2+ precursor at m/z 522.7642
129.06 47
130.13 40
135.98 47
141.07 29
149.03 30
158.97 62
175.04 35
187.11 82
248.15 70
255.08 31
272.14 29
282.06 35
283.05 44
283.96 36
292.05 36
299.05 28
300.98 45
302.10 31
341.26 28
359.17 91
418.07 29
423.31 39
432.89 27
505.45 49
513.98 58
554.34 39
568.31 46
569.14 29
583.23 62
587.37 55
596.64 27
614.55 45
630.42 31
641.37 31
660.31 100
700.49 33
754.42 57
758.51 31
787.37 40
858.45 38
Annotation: y3 (359.17); y5 (587.37); y6 (700.49); y7 (787.37); y8 (858.45); b2 (187.11); y3-H2O (341.26); precursor-H2O²⁺ (513.98)
First choice: GEASIEVPDK
P(correct): 0.99
Elemental formula: C44H73N11O18 | Theoretical neutral mass: 1043.5135 Da | Mass error: +0.3 ppm | Matched intensity: 24% | Cleavages seen: 5 of 9 | Species: Mus musculus | Precursor neutral mass: 1043.514 Da | Peptide ends: one end was not made by the enzyme | Residues whose order the peaks leave open: G1-E2, E6-V7, P8-K10

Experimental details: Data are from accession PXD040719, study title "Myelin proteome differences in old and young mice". Sample species: Mus musculus. Recorded for this sample: strain: C57BL/6J; material: sciatic nerve myelin fraction (pooled nerves); extract: myelin isolated by sucrose gradient ultracentrifugation. The protein sample was treated with trypsin for digestion. Spectra from Orbitrap Fusion Lumos, fragmentation method HCD. Fragment m/z values are accurate only to about 0.5.